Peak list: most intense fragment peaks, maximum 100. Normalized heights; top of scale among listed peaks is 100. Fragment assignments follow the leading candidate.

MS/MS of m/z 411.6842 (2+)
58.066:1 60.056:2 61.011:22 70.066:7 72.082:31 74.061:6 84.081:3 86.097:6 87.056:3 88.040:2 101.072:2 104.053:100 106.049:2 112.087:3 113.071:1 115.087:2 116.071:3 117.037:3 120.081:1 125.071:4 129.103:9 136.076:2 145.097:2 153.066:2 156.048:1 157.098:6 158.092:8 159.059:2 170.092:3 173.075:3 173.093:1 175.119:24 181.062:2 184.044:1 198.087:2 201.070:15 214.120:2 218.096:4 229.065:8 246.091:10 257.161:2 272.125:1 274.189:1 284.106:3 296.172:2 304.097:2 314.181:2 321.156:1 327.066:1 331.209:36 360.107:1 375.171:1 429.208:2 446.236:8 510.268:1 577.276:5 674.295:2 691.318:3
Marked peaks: 72.082 is V immonium, 87.056 is N immonium, 88.040 is D immonium, 104.053 is M immonium, 112.087 is R-NH3 immonium, 129.103 is int GV-CO, 157.098 is int GV, 158.092 is y1-NH3, 175.119 is y1, 218.096 is a2, 229.065 is b2-NH3, 246.091 is b2, 257.161 is y2-NH3, 272.125 is int DGV, 274.189 is y2, 304.097 is int MDG, 314.181 is y3-NH3, 331.209 is y3, 360.107 is b3-NH3, 429.208 is y4-NH3, 446.236 is y4, 577.276 is y5, 674.295 is y6-NH3, 691.318 is y6
Putative peptide: MNMDGVR
Assignment confidence: high
Modifications: none
Formula: C31H55N11O11S2
Precursor mass error: +1.8 ppm
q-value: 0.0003
Precursor neutral mass: 821.354 Da
Order not fixed by the main ion series: none

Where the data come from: Enzyme: trypsin. These are HCD spectra.